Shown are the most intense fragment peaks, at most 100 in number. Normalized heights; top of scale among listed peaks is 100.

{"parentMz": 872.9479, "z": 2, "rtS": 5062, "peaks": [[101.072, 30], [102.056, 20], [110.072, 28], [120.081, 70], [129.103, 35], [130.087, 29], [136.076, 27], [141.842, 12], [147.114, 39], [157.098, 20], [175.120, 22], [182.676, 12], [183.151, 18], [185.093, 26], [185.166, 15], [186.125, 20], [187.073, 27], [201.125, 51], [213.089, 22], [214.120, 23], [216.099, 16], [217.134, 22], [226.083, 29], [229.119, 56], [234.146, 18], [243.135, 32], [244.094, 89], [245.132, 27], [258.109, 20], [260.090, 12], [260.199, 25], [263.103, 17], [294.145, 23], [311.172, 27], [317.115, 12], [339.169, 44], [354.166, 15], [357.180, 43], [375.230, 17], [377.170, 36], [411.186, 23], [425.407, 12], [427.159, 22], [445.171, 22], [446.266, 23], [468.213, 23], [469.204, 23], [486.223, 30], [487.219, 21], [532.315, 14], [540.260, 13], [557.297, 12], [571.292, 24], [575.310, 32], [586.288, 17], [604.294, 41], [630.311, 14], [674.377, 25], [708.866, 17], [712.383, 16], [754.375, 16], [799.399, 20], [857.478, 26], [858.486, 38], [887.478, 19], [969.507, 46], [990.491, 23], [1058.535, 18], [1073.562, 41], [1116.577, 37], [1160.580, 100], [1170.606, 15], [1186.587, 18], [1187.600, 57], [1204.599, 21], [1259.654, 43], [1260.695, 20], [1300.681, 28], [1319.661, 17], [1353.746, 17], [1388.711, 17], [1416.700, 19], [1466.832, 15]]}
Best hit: ENLEVSGENVVEADLK
Certainty: 90%
Mods: none | Calculated monoisotopic mass: 1743.8527 Da | Backbone bonds with an ion: 12 of 15 | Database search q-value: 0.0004 | Protein match: Cytochrome b-c1 complex subunit 2, mitochondrial (QCR2, P07257) | Position in protein: 183-198 | Organism: Saccharomyces cerevisiae | Measured neutral mass: 1743.881 Da | Order not shown by the fragments: E1-N2, G7-E8, N9-V10
Ions assigned: a1 at 102.056; y1-H2O at 129.103; y1-NH3 at 130.087; y1 at 147.114; a2 at 216.099; b2-H2O at 226.083; b2 at 244.094; y2 at 260.199; b3-H2O at 339.169; b3 at 357.180; y3 at 375.230; y4 at 446.266; b4-H2O at 468.213; b4-NH3 at 469.204; b4 at 486.223; y5-H2O at 557.297; y5 at 575.310; y6 at 674.377; y15-H2O²⁺ at 799.399; y8 at 887.478; y10 at 1073.562; y11 at 1160.580; y12 at 1259.654; y13 at 1388.711

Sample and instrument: In terms of species, the sample is from Saccharomyces cerevisiae. The proteins underwent trypsin digestion. Acquired with HCD fragmentation.